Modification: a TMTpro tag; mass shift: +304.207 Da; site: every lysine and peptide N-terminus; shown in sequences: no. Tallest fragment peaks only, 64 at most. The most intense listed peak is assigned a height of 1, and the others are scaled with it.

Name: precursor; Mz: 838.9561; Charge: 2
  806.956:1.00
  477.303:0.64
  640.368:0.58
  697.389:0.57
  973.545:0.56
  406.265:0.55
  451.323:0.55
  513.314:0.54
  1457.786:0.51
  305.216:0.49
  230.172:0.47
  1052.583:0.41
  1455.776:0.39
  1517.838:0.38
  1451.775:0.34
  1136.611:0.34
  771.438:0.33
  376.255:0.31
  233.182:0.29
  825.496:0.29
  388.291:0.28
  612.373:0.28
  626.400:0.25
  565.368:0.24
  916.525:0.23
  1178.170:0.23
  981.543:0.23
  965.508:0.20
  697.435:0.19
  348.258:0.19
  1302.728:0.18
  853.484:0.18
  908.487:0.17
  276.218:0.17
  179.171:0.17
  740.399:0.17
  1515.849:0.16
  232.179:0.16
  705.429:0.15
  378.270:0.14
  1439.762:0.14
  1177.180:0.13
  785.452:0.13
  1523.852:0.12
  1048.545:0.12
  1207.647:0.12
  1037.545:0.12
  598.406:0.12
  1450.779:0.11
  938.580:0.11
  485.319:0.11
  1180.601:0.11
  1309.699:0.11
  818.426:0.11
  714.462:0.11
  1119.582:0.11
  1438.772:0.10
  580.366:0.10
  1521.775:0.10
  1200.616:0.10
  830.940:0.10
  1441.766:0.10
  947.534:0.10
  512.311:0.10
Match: TAYGPNGM[Oxidation]NK
Confidence in the match: 99%
Runners-up: none
Chemical formula: C60[13C]14H119N15[15N]4O22S
Mass error: +7.6 ppm
Matched intensity: 44%
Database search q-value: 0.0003
Measured neutral mass: 1675.898 Da
Residues whose order the peaks leave open: P5-N6
Explained peaks: {"806.956": "prec-CH4SO++", "477.303": "b2", "640.368": "b3", "697.389": "b4", "973.545": "y7-CH4SO", "406.265": "b1", "451.323": "y1", "305.216": "tag ion", "1136.611": "y8-CH4SO", "612.373": "a3", "565.368": "y2", "916.525": "y6-CH4SO", "965.508": "b7", "908.487": "b6", "705.429": "y4-CH4SO", "378.270": "a1", "1048.545": "b8-CH4SO", "1207.647": "y9-CH4SO", "1037.545": "y7", "1200.616": "y8"}

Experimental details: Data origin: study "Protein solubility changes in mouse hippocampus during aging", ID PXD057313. organism=Mus musculus. Cleaved with trypsin. Precursors were fragmented using HCD; instrument: Orbitrap Exploris 480.